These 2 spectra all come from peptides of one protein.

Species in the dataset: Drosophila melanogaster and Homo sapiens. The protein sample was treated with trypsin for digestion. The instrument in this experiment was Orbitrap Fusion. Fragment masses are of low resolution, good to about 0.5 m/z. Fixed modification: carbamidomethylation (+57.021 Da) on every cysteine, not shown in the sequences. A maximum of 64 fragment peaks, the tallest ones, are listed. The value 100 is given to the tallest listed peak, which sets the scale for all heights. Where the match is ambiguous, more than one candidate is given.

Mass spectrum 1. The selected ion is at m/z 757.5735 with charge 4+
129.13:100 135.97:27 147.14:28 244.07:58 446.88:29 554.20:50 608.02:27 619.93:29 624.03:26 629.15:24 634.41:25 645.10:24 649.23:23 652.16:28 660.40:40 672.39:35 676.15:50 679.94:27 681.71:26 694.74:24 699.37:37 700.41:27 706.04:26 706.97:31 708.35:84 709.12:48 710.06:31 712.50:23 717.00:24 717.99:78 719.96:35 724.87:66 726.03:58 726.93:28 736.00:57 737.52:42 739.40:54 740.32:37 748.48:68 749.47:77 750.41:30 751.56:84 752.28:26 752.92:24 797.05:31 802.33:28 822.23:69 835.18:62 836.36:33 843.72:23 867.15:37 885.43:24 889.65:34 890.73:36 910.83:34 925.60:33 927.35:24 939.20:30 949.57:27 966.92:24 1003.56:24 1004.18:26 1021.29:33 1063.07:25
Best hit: DRNYASDAQQTTNHMNCNAGGYNAEPK (confidence 99%)
Ion assignments: 135.97 -> immonium Y | 147.14 -> y(1) | 244.07 -> y(2) or a(2) | 676.15 -> b(12)^2+ | 712.50 -> y(19)^3+ | 736.00 -> y(20)^3+ | 802.33 -> b(14)^2+ | 822.23 -> b(7) | 835.18 -> y(8) | 836.36 -> y(8) M+1 | 867.15 -> b(15)^2+ | 889.65 -> y(16)^2+ | 1021.29 -> b(9)

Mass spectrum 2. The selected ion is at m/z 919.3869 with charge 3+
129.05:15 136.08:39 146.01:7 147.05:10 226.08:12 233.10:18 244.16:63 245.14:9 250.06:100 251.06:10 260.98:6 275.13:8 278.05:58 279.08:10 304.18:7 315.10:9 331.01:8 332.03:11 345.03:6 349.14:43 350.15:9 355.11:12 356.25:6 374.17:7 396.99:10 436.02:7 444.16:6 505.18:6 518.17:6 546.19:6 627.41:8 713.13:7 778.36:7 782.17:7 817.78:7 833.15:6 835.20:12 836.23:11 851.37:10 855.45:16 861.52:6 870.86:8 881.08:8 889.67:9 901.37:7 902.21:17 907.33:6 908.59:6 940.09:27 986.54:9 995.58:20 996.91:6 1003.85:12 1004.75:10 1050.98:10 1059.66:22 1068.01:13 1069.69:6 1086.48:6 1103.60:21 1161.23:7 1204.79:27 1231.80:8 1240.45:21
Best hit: NYASDAQQTTNHMNCNAGGYNAEPK (confidence 99%)
Ion assignments: 129.05 -> y(1)-H2O | 136.08 -> immonium Y | 147.05 -> y(1) | 226.08 -> y(2)-H2O | 244.16 -> y(2) | 250.06 -> a(2) | 260.98 -> b(2)-NH3 | 278.05 -> b(2) | 332.03 -> b(3)-NH3 | 349.14 -> b(3) | 350.15 -> b(3) M+1 | 355.11 -> y(3)-H2O | 436.02 -> b(4) | 444.16 -> y(4) | 713.13 -> y(13)^2+ | 778.36 -> y(7) | 835.20 -> y(8) | 889.67 -> y(16)^2+ | 940.09 -> y(17)^2+ | 1003.85 -> y(18)^2+ | 1068.01 -> y(19)^2+ | 1103.60 -> y(20)^2+ | 1161.23 -> y(21)^2+ | 1204.79 -> y(22)^2+ | 1240.45 -> y(23)^2+

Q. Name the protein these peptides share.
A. Anastral spindle 2, isoform A (ana2, Q9XZ31, Drosophila melanogaster).

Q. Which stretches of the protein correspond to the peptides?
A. DRNYASDAQQTTNHMNCNAGGYNAEPK (114-140), NYASDAQQTTNHMNCNAGGYNAEPK (116-140).

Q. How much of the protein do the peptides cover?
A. 27 of the 420 residues, or 6%.